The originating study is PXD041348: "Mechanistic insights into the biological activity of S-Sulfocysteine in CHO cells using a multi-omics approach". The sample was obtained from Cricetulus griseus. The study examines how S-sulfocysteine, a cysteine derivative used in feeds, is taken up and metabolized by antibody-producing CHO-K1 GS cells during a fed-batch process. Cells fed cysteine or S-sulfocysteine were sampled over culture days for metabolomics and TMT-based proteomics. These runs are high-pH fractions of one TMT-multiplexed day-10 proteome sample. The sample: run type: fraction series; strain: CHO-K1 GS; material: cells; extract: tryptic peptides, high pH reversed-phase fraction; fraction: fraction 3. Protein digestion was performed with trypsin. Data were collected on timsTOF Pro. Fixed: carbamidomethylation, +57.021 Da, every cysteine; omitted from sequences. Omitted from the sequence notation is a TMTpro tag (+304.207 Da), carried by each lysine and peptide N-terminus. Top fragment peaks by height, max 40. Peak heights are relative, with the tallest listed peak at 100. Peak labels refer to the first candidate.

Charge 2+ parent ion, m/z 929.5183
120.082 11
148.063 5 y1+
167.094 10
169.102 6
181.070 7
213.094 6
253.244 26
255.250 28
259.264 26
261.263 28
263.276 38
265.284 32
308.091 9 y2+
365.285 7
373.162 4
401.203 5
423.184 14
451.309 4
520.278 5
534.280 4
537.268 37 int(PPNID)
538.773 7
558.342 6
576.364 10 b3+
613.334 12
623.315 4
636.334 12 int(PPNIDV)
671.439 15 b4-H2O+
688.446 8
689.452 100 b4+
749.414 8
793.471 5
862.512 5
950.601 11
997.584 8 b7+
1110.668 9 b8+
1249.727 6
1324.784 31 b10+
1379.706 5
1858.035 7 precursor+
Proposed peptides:
* ALSIPPNIDVLLCE (confidence 0.99)
Formula: C77[13C]7H141N17[15N]2O25S | Calculated mass: 1857.0242 Da | Precursor error: -1.2 ppm | Explained intensity: 42% | Neutral mass: 1857.022 Da | Cleavage: one end was not made by the enzyme